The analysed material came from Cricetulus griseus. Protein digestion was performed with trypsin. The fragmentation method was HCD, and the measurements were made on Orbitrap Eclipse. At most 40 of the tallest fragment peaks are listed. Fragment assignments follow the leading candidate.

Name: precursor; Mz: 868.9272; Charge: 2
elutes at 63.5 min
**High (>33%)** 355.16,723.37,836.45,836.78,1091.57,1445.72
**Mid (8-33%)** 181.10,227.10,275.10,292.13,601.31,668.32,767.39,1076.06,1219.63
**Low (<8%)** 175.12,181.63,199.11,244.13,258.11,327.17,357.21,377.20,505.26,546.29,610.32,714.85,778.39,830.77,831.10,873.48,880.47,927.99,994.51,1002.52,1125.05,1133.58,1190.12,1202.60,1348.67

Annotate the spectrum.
[(175.12, "y(1)+"), (199.11, "internal-PE-CO"), (227.10, "internal-PE"), (258.11, "internal-EQ"), (275.10, "b(2)-NH3+"), (292.13, "b(2)+"), (355.16, "internal-QPE"), (377.20, "y(3)+"), (505.26, "y(4)+"), (546.29, "y(9)++"), (610.32, "y(10)++"), (668.32, "y(5)+"), (714.85, "y(12)-NH3++"), (723.37, "y(12)++"), (767.39, "y(6)+"), (778.39, "y(13)-H2O++"), (880.47, "y(7)+"), (994.51, "y(8)+"), (1091.57, "y(9)+"), (1202.60, "y(10)-NH3+"), (1219.63, "y(10)+"), (1348.67, "y(11)+"), (1445.72, "y(12)+")]

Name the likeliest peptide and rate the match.
YQPEQPNLVYQMAR (99%)

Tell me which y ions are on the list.
y1, y3, y4, y5, y6, y7, y8, y9, y10, y11 and y12.